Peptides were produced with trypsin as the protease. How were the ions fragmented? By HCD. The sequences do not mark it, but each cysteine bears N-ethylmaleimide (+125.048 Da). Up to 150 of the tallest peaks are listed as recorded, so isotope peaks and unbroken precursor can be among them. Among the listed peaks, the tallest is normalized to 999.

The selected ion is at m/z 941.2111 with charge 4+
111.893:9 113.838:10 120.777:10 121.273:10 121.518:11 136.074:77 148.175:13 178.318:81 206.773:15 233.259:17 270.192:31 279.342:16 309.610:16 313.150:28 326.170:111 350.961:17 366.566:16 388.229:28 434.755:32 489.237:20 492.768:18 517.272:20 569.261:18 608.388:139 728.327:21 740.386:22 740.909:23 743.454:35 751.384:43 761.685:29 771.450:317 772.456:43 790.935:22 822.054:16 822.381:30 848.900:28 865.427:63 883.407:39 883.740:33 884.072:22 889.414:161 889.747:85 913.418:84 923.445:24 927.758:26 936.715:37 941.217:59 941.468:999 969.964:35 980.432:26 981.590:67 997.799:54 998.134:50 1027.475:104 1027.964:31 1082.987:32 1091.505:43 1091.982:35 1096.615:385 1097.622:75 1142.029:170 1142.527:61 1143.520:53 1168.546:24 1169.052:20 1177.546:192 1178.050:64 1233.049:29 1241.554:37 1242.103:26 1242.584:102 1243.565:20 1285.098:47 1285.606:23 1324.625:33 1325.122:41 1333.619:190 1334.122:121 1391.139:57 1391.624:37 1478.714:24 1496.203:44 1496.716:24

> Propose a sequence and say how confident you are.
RIPGLAYPLDPSQATQDLESMHVVYDNPHEAAAR (0.99)

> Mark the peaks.
388.229 = y4, 517.272 = y5, 751.384 = y7, 865.427 = y8, 1242.584 = y11, 1478.714 = y13, 848.900 = y15 2+, 913.418 = y16 2+, 969.964 = y17 2+, 1027.475 = y18 2+, 1091.505 = y19 2+, 1142.029 = y20 2+, 761.685 = y20 3+, 1177.546 = y21 2+, 1285.098 = y23 2+, 1333.619 = y24 2+, 889.414 = y24 3+, 1391.139 = y25 2+, 927.758 = y25 3+, 1496.203 = y27 2+, 997.799 = y27 3+, 270.192 = b2, 608.388 = b6, 771.450 = b7, 434.755 = b8 2+, 981.590 = b9, 1096.615 = b10, 790.935 = b15 2+, 1324.625 = y12-NH3, 1082.987 = y19-NH3 2+, 1168.546 = y21-H2O 2+, 1233.049 = y22-NH3 2+, 743.454 = a7, 936.715 = prec-H2O 4+, 941.217 = prec 4+, 313.150 = int(PSQ), 326.170 = int(PLD), 489.237 = int(YPLD), 136.074 = immonium Y, 772.456 = b7 iso1, 889.747 = y24 3+ iso1, 998.134 = y27 3+ iso1, 1097.622 = b10 iso1, 1142.527 = y20 2+ iso1, 1169.052 = y21-H2O 2+ iso1, 1178.050 = y21 2+ iso1, 1285.606 = y23 2+ iso1, 1334.122 = y24 2+ iso1, 1496.716 = y27 2+ iso1